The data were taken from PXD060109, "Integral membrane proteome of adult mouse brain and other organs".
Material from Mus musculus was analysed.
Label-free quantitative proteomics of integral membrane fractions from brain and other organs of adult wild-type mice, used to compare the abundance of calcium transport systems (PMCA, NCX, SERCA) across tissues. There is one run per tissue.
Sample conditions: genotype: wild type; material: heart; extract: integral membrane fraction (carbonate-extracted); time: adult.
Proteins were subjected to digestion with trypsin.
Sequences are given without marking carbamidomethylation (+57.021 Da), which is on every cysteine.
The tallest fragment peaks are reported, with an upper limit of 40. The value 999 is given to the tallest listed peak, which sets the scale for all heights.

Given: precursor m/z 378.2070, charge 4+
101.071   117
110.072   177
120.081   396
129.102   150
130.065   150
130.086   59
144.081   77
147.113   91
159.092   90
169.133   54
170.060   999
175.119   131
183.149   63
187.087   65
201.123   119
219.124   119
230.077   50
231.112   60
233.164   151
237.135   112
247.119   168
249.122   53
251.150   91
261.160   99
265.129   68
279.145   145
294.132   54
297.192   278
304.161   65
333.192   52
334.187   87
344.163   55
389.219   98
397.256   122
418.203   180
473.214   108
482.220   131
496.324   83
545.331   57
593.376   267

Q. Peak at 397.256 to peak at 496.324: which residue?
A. The spacing of 99.068 matches valine (V), whose residue mass is 99.068.

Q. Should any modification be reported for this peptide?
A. No modifications to list.

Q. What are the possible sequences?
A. {"LFQADNDLPVHLK": 0.99}

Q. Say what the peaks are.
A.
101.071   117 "immonium Q"
110.072   177 "immonium H"
120.081   396 "immonium F"
129.102   150 "y1-H2O+"
130.065   150 "unassigned"
130.086   59 "y1-NH3+"
144.081   77 "unassigned"
147.113   91 "y1+"
159.092   90 "unassigned"
169.133   54 "unassigned"
170.060   999 "unassigned"
175.119   131 "unassigned"
183.149   63 "unassigned"
187.087   65 "unassigned"
201.123   119 "unassigned"
219.124   119 "unassigned"
230.077   50 "unassigned"
231.112   60 "unassigned"
233.164   151 "a2+"
237.135   112 "unassigned"
247.119   168 "unassigned"
249.122   53 "unassigned"
251.150   91 "unassigned"
261.160   99 "b2+"
265.129   68 "unassigned"
279.145   145 "unassigned"
294.132   54 "unassigned"
297.192   278 "y5++"
304.161   65 "unassigned"
333.192   52 "unassigned"
334.187   87 "int PVH"
344.163   55 "unassigned"
389.219   98 "b3+"
397.256   122 "y3+"
418.203   180 "unassigned"
473.214   108 "unassigned"
482.220   131 "unassigned"
496.324   83 "y4+"
545.331   57 "unassigned"
593.376   267 "y5+"

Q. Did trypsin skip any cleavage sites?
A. No, none.